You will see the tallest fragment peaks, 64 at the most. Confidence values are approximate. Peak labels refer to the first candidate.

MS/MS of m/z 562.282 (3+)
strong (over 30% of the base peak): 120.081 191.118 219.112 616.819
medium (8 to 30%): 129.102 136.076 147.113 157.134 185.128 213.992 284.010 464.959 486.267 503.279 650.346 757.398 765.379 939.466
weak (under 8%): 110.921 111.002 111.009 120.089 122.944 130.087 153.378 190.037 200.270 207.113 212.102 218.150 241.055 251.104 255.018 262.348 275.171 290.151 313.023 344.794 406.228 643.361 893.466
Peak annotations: 147.113 (y1 +K) | 218.150 (y2 +A) | 406.228 (y4 +ST) | 503.279 (y5 +P) | 650.346 (y6 +F) | 765.379 (y7 +D) | 893.466 (y8 +K) | 616.819 (y11^2 +PNQ) | 219.112 (b2 +AF) | 290.151 (b3 +A) | 129.102 (y1-H2O) | 130.087 (y1-NH3) | 191.118 (a2) | 212.102 (internal-PN) | 120.081 (immonium F) | 136.076 (immonium Y)
Shortlist:
  AFAYPNQKDFPSTAK - 0.99
Modified residues: none; Intensity explained: 65%; Protein match: Developmental pluripotency-associated protein 4 (DPPA4, Q7L190); Residues: 123-137; Species: Homo sapiens; Stretches of unproven order: A1-F2, P5-Q7, S12-T13

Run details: The sample comes from Homo sapiens. Fragment ions were generated by HCD.